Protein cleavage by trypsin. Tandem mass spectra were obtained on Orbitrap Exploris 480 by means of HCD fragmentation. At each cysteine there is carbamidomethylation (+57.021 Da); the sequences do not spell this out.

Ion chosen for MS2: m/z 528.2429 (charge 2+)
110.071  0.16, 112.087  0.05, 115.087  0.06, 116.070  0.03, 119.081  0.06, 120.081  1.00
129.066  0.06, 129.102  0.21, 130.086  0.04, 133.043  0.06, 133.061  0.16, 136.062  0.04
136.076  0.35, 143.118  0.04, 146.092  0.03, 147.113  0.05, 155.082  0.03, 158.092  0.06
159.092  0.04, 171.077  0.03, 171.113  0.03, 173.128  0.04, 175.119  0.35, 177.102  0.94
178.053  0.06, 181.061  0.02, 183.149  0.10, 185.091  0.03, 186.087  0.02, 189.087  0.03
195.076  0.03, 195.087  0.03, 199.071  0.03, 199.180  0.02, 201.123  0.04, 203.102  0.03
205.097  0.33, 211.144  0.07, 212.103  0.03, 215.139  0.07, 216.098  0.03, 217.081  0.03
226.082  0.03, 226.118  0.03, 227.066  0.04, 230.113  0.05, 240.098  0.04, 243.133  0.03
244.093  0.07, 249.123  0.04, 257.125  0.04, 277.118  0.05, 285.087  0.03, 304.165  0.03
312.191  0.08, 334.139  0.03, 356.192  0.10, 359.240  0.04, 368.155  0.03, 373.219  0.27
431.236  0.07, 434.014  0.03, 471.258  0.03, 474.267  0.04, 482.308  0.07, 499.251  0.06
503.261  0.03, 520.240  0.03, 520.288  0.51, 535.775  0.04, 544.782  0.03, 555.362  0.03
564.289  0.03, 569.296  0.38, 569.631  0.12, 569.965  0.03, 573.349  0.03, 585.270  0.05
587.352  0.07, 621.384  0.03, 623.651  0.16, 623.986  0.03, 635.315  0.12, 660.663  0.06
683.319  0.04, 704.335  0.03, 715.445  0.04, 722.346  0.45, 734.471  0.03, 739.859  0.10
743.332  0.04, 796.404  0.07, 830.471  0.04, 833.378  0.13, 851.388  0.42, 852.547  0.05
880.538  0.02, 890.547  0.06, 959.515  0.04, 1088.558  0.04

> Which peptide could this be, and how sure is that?
* GFESDFPTR (confidence 99%)

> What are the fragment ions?
* 112.087 = imm(R-NH3)
* 120.081 = imm(F)
* 158.092 = y1-NH3
* 175.119 = y1
* 177.102 = a2
* 189.087 = internal-ES-CO
* 199.071 = internal-ES-H2O
* 205.097 = b2
* 217.081 = internal-ES
* 249.123 = internal-FE-CO
* 277.118 = internal-FE
* 334.139 = b3
* 356.192 = y3-NH3
* 373.219 = y3
* 503.261 = y4-NH3
* 520.288 = y4
* 635.315 = y5
* 704.335 = y6-H2O
* 722.346 = y6
* 833.378 = y7-H2O
* 851.388 = y7

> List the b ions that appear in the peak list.
b2 and b3.

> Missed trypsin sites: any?
None.

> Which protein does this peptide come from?
Low-temperature-induced 65 kDa protein (HID58_005307, A0ABQ8E866, Brassica napus), residues 262 to 270; number of other genes with the same peptide: 1.